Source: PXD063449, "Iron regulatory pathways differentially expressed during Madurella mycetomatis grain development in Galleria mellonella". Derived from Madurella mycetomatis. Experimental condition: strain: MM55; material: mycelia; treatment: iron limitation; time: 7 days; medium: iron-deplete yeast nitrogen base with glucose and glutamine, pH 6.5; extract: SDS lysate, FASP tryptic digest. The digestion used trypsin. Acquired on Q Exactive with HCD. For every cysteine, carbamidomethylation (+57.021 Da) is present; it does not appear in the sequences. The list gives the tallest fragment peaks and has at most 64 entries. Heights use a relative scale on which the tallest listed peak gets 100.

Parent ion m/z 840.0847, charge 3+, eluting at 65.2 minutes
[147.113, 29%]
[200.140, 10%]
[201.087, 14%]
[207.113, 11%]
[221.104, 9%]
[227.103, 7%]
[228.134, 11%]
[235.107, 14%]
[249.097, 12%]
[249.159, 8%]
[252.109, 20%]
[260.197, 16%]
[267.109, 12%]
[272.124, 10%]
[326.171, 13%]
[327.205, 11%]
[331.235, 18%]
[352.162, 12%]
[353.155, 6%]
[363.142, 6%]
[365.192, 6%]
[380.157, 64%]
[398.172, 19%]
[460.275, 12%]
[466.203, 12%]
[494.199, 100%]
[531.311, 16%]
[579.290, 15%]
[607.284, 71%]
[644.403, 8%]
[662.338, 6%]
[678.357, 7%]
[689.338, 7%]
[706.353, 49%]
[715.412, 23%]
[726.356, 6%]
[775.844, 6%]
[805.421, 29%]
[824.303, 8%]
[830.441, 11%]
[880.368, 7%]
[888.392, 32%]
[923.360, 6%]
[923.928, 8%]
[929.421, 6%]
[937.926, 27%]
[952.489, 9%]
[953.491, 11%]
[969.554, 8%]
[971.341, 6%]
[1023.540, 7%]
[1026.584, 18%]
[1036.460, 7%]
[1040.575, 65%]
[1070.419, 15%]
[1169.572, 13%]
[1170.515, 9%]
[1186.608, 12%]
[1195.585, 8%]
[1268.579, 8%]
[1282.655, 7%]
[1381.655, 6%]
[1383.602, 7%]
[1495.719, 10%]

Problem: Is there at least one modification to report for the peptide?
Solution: Yes, list acetylation on the N-terminus.

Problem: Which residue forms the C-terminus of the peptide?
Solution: Lysine, K.

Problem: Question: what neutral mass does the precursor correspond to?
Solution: 2517.232 Da = 3 × (m/z − 1.00728).

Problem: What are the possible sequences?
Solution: [+42.0106]-AEHNIVVFAGDHCGPEVIAEAIK
Confidence: 0.99

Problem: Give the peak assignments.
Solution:
- y1 +K, 147.113
- y2 +I, 260.197
- y3 +A, 331.235
- y4 +E, 460.275
- y5 +A, 531.311
- y6 +I, 644.403
- y9 +PEV, 969.554
- y10 +G, 1026.584
- y11 +C, 1186.608
- y12^2 +H, 662.338
- y14 +GD, 1495.719
- b3 +[+42.0106]-AEH, 380.157
- b4 +N, 494.199
- b5 +I, 607.284
- b6 +V, 706.353
- b7 +V, 805.421
- b8 +F, 952.489
- b11 +AGD, 1195.585
- b16^2, 888.392
- b17^2 +V, 937.926
- b17-NH3^2, 929.421
- a3, 352.162
- a4, 466.203
- a5, 579.290
- a6, 678.357
- internal NI-CO, 200.140
- internal AE, 201.087
- internal PE, 227.103
- internal NI, 228.134
- internal EH-H2O, 249.097
- internal HN, 252.109
- internal EH, 267.109
- internal AEA, 272.124
- internal PEV, 326.171
- internal NIV, 327.205
- internal HNI, 365.192
- b8 13C, 953.491

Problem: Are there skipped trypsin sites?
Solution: None present.

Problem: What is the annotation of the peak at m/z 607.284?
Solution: You are looking at b5 at m/z 607.284, which corresponds to the first 5 residues (AEHNI), charge 1+.

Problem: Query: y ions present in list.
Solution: y1, y2, y3, y4, y5, y6, y9, y10, y11, y12 and y14.

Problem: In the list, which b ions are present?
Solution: b3, b4, b5, b6, b7, b8, b11, b16 and b17.